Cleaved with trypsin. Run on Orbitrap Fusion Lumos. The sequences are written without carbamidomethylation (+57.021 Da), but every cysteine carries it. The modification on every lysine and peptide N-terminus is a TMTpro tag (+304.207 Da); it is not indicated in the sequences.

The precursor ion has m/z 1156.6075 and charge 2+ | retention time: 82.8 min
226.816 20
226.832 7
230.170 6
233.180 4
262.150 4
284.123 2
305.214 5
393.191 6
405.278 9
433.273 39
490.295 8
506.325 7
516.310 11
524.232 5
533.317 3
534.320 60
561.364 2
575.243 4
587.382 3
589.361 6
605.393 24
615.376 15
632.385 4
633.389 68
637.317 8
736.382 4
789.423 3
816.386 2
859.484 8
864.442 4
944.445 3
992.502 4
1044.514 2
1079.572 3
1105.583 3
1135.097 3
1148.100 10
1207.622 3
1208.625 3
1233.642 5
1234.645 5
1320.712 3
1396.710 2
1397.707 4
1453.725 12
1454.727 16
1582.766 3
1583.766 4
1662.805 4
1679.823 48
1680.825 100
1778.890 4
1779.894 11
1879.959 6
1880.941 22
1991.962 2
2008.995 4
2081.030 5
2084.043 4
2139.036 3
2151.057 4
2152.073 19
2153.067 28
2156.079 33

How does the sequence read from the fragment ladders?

Neutral precursor mass: 2311.200 Da, from m/z 1156.6075 at charge 2+.

y-ion ladder, read starting at the C-terminus, from H2O plus a proton (19.018):
y2 262.150: +243.132 = a gap that could be R + S
y3 393.191: +131.041 = M
y4 524.232: +131.041 = M
y5 637.317: +113.085 = L/I
y6 736.382: +99.065 = V
y7 864.442: +128.060 = Q
y8 992.502: +128.060 = Q
y9 1105.583: +113.081 = L/I
y10 1233.642: +128.059 = Q
y11 1396.710: +163.068 = Y
y12 1453.725: +57.015 = G
y13 1582.766: +129.041 = E
y14 1679.823: +97.057 = P
y15 1778.890: +99.067 = V
Gap from the last y ion to MH+: 533.32 = a gap that could be Q + T, after taking off the terminal +304.21

b series | from N-terminus | start H+ (1.007):
b1 433.273: +432.266 = Q with the terminal +304.21
b2 534.320: +101.047 = T
b3 633.389: +99.069 = V
b5 859.484: +226.095 = a gap that could be E + P
b7 1079.572: +220.088 = a gap that could be G + Y
b8 1207.622: +128.050 = Q
b9 1320.712: +113.090 = L/I

These steps get as far as QTVPEGYQLQQVLMM[243.132 Da], leaving the gaps open. Mass does not tell L from I, so L stands for either.

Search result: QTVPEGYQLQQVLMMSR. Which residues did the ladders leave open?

Gap 243.132 -> SR (243.133)
The whole peptide comes to 2311.199 Da, against 2311.200 measured.

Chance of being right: 0.99
Peak annotations: 262.150 -> y(2) | 284.123 -> internal-PEG | 305.214 -> intact tag | 393.191 -> y(3) | 405.278 -> a(1) | 433.273 -> b(1) | 506.325 -> a(2) | 516.310 -> b(2)-H2O | 524.232 -> y(4) | 534.320 -> b(2) | 575.243 -> internal-PEGYQ | 605.393 -> a(3) | 615.376 -> b(3)-H2O | 633.389 -> b(3) | 637.317 -> y(5) | 736.382 -> y(6) | 859.484 -> b(5) | 864.442 -> y(7) | 992.502 -> y(8) | 1079.572 -> b(7) | 1105.583 -> y(9) | 1148.100 -> prec-NH3^2+ | 1207.622 -> b(8) | 1208.625 -> b(8) isotope | 1233.642 -> y(10) | 1234.645 -> y(10) isotope | 1320.712 -> b(9) | 1396.710 -> y(11) | 1397.707 -> y(11) isotope | 1453.725 -> y(12) | 1454.727 -> y(12) isotope | 1582.766 -> y(13) | 1583.766 -> y(13) isotope | 1662.805 -> y(14)-NH3 | 1679.823 -> y(14) | 1778.890 -> y(15)